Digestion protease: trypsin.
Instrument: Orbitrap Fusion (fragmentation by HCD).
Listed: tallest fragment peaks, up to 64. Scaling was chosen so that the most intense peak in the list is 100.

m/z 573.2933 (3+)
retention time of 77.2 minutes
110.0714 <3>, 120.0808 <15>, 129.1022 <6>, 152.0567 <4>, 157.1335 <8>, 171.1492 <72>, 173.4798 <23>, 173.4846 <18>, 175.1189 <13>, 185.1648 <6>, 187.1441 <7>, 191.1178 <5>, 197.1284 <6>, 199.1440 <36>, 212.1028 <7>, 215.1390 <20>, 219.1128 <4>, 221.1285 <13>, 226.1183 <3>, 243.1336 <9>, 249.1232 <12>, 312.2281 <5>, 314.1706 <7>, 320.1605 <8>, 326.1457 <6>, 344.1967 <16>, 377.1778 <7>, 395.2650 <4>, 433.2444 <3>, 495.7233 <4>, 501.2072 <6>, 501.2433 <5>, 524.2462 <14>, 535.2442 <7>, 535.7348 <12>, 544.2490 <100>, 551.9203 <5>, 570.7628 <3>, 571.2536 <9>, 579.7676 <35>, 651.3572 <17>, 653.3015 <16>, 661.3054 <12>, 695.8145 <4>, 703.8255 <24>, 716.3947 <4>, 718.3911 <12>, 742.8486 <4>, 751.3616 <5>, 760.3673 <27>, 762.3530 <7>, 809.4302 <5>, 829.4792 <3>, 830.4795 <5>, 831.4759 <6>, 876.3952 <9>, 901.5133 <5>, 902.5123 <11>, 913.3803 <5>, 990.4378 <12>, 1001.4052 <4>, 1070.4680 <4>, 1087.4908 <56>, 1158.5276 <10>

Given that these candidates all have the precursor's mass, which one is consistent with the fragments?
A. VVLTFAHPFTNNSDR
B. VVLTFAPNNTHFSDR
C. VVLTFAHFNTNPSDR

Answer: B

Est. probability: 99%
Fragment annotation: y(9)^2 = 544.2490 | a(2) = 171.1492 | y(9) = 1087.4908 | b(2) = 199.1440 | y(10)^2 = 579.7676 | y(13)^2 = 760.3673 | y(12)^2 = 703.8255 | int. LT = 215.1390 | y(11)^2 = 653.3015 | F immonium = 120.0808 | y(4) = 524.2462 | int. TF-CO = 221.1285 | y(1) = 175.1189 | y(8) = 990.4378 | y(9)-NH3^2 = 535.7348 | int. TF = 249.1232 | y(5) = 661.3054 | y(10) = 1158.5276 | y(7) = 876.3952 | y(10)-NH3^2 = 571.2536 | int. TFA = 320.1605 | y(6) = 762.3530 | int. LT-CO = 187.1441 | int. PN = 212.1028 | y(3) = 377.1778 | y(9)-H2O^2 = 535.2442 | int. LT-H2O = 197.1284 | int. PNN = 326.1457 | b(3) = 312.2281 | int. FA-CO = 191.1178 | y(13)-H2O^2 = 751.3616 | b(4)-H2O = 395.2650 | int. FA = 219.1128 | y(9)-NH3 = 1070.4680 | y(8)^2 = 495.7233 | int. LTFA = 433.2444 | y(10)-H2O^2 = 570.7628 | H immonium = 110.0714